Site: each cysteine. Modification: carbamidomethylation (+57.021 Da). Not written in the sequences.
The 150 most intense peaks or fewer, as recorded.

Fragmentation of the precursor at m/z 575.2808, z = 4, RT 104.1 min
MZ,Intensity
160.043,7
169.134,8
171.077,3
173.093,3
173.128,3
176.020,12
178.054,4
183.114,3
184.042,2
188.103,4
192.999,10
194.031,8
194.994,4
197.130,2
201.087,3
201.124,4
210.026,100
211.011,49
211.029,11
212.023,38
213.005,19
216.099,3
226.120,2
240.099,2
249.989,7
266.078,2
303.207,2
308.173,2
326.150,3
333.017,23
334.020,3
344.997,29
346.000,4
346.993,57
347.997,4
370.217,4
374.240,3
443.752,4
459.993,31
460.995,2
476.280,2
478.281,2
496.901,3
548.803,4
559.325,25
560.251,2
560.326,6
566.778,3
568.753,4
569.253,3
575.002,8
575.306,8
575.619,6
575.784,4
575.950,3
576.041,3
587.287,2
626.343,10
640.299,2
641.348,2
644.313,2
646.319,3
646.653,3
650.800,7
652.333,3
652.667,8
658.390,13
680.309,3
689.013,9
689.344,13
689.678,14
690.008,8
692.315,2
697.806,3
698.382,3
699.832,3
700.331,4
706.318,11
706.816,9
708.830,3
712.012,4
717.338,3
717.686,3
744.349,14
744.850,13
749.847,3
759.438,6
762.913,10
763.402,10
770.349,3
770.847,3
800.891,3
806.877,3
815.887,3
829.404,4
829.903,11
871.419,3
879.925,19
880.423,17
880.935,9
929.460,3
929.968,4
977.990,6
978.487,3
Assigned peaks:
303.207: y3
374.240: y4
559.325: y6
658.390: y7
759.438: y8
708.830: y13++
744.349: y14++
800.891: y15++
829.404: y16++
879.925: y17++
929.460: y18++
977.990: y19++
216.099: b2
699.832: y13-H2O++
871.419: y17-NH3++
326.150: b3-H2O
188.103: a2
560.326: y6 isotope
700.331: y13-H2O++ isotope
744.850: y14++ isotope
880.423: y17++ isotope
929.968: y18++ isotope
978.487: y19++ isotope
Interpretation: NTQPVTGIAESFQQTVGQAGVK and a calcium ion in place of two protons (+37.947 Da), position not fixed by the fragments
Probability: 90%
Precursor neutral mass: 2297.094 Da

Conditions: Digestion of the proteins employed trypsin. Recorded on Q Exactive.